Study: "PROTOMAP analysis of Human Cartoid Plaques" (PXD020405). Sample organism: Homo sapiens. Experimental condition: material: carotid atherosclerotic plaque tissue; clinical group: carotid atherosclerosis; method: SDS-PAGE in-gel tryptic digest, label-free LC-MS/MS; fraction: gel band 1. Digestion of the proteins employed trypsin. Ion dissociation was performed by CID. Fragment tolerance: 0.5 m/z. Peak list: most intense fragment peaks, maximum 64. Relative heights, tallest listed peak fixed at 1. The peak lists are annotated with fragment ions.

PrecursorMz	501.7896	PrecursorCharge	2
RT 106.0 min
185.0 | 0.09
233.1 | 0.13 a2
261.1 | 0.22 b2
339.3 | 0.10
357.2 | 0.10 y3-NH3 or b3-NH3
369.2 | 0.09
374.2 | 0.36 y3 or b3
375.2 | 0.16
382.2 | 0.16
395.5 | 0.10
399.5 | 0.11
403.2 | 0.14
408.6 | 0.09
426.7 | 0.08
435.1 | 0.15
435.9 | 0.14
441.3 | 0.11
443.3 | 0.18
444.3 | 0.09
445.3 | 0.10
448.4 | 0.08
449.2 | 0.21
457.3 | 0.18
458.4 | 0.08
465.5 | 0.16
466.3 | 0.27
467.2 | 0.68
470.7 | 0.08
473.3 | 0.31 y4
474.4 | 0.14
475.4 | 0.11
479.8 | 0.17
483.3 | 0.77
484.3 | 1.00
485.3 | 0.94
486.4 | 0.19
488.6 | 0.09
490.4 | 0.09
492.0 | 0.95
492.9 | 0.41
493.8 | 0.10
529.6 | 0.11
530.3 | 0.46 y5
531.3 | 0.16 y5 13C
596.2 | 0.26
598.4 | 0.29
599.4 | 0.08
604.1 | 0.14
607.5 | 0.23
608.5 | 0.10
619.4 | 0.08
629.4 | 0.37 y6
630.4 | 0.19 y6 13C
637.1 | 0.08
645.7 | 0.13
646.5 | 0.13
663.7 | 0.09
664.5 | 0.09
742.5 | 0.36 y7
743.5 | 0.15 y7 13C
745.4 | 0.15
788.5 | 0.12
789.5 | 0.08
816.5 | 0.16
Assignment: PYIVGVAQR
Est. probability: 0.98
PTMs: none | Elemental formula: C46H75N13O12 | Calculated monoisotopic mass: 1001.5658 Da | Precursor error: -1.2 ppm | Cleavages seen: 4 of 8 | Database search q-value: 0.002